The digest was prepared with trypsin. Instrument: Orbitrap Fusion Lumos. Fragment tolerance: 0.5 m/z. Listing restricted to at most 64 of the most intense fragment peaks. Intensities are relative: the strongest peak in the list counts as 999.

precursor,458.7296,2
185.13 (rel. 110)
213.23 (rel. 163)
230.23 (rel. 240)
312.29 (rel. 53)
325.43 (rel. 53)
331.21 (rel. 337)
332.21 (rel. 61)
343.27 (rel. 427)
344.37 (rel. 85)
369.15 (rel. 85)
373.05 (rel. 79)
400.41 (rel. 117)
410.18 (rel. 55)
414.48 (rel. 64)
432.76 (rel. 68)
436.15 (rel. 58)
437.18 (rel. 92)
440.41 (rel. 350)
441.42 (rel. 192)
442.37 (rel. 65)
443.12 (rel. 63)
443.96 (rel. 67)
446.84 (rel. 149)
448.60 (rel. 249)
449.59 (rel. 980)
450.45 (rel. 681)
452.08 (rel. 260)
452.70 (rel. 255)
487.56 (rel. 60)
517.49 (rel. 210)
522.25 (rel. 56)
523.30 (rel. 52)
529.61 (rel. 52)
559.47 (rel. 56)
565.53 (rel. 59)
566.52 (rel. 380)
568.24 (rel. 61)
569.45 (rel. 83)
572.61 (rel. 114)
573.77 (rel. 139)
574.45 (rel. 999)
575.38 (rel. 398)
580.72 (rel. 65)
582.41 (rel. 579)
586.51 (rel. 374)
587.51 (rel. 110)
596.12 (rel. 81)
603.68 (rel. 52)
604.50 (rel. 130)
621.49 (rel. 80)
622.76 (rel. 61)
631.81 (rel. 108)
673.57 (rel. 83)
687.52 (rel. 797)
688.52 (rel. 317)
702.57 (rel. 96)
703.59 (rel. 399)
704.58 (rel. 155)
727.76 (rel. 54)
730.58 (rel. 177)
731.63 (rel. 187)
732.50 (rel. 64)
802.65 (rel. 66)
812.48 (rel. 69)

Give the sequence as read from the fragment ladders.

The 2+ precursor at m/z 458.7296 corresponds to a neutral mass of 915.445 Da.

Take water plus a proton (19.018) as the start and read the y series from the C-terminus:
y ion 331.21: +312.19 = a mass that would fit R + R
y ion 517.49: +186.28 = W
y ion 574.45: +56.96 = G
y ion 687.52: +113.07 = L/I
y ion 802.65: +115.13 = D
Intact peptide (MH+) less the final y ion: 113.80 = N

The b ions, taken from the N-terminus, build up from a proton (1.007):
b2 230.23: +229.22 = maybe D + N, or K/Q + T; order not shown
b3 343.27: +113.04 = L/I
b4 400.41: +57.14 = G
b5 586.51: +186.10 = W
b6 673.57: +87.06 = S
Last b -> MH+ - H2O (whole peptide): 224.87 = maybe K/Q + P; order not shown

These steps get as far as NDLGWS{224.87}, leaving the gaps open. Read L as L or I.

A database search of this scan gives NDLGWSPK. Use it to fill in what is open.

The gap of 224.87 is PK, calculated 225.148.
Calculated mass 915.445 Da; observed 915.445 Da.

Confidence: 0.99
Annotation:
b2-NH3 213.23
b2 230.23
b3-H2O 325.43
y3 331.21
b3 343.27
b4 400.41
precursor-H2O^2+ 449.59
y4 517.49
b5-NH3 569.45
y5 574.45
y5 iso1 575.38
b5 586.51
b5 iso1 587.51
b6 673.57
y6 687.52
y6 iso1 688.52
y7 802.65